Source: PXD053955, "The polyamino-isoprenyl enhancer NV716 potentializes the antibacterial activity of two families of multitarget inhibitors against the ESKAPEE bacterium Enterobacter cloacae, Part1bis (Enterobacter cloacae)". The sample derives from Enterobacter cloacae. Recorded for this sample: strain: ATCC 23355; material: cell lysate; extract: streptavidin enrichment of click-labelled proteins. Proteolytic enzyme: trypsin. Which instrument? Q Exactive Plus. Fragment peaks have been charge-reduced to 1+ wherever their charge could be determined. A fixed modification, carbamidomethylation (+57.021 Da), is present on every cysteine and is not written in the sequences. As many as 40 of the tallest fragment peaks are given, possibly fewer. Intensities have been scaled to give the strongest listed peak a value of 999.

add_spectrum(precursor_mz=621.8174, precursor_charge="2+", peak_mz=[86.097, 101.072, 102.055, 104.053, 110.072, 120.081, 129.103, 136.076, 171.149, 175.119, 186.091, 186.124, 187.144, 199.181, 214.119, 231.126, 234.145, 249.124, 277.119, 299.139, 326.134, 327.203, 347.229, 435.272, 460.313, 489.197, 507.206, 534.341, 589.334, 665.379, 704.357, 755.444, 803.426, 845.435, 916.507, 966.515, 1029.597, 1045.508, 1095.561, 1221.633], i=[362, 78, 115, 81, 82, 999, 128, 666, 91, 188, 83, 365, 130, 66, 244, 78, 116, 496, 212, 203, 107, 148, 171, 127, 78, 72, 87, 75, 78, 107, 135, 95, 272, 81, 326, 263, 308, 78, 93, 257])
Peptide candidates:
- FES[+27.9949]EVYILSK, probable, 85%
Mods: formylation on S3
Calculated monoisotopic mass: 1241.6180 Da
Precursor error: +1.8 ppm
Matched intensity: 49%
Bonds covered: 5 of 9
Measured neutral mass: 1241.620 Da
What each peak is: 120.081 [imm(F)]; 136.076 [imm(Y)]; 249.124 [a(2)]; 86.097 [imm(L/I)]; 966.515 [y(8)]; 277.119 [b(2)]; 347.229 [y(3)]; 129.103 [y(1)-H2O]; 234.145 [y(2)]; 102.055 [imm(E)]; 1095.561 [y(9)]; 507.206 [int. S[+27.9949]EVY]; 460.313 [y(4)]